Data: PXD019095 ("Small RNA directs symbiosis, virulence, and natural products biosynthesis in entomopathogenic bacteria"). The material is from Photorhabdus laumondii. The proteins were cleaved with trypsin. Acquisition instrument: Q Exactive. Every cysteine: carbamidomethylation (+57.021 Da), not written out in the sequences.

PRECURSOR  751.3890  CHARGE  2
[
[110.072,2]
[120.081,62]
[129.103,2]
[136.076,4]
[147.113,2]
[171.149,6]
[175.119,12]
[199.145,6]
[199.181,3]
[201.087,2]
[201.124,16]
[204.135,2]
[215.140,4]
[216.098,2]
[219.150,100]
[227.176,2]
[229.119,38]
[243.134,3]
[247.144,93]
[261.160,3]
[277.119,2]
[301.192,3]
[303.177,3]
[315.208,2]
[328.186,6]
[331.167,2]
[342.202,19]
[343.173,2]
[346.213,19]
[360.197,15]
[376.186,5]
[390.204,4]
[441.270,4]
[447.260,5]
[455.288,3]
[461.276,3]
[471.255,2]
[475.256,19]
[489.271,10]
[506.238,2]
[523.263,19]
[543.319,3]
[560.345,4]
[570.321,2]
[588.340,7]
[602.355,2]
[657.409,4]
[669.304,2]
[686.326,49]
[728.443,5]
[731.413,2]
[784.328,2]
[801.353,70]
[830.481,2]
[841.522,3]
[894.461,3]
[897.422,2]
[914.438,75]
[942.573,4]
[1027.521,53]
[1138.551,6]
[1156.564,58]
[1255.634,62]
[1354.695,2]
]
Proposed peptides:
  FVVELLDYYGQR | near certain
PTMs: none; Elemental formula: C71H104N16O20; Monoisotopic mass: 1500.7613 Da; Error: +1.4 ppm; Share of listed intensity explained: 92%; Backbone bonds with an ion: 11 of 11; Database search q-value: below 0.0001; Protein match: Ribonucleoside hydrolase (rihB, A0A6L9JLJ7); Location: 217-228; Organism: Photorhabdus laumondii; Observed mass: 1500.763 Da
Identified fragments: 175.119 [y1] | 303.177 [y2] | 360.197 [y3] | 523.263 [y4] | 686.326 [y5] | 801.353 [y6] | 914.438 [y7] | 1027.521 [y8] | 1156.564 [y9] | 1255.634 [y10] | 1354.695 [y11] | 247.144 [b2] | 346.213 [b3] | 475.256 [b4] | 588.340 [b5] | 343.173 [y3-NH3] | 506.238 [y4-NH3] | 669.304 [y5-NH3] | 784.328 [y6-NH3] | 1138.551 [y9-H2O] | 219.150 [a2] | 447.260 [a4] | 560.345 [a5] | 171.149 [internal VV-CO] | 199.145 [internal VV] | 199.181 [internal LL-CO] | 201.124 [internal VE-CO] | 215.140 [internal EL-CO] | 227.176 [internal LL] | 229.119 [internal VE] | 243.134 [internal EL] | 328.186 [internal VVE] | 342.202 [internal VEL] | 441.270 [internal VVEL] | 455.288 [internal VELL] | 120.081 [immonium F] | 136.076 [immonium Y]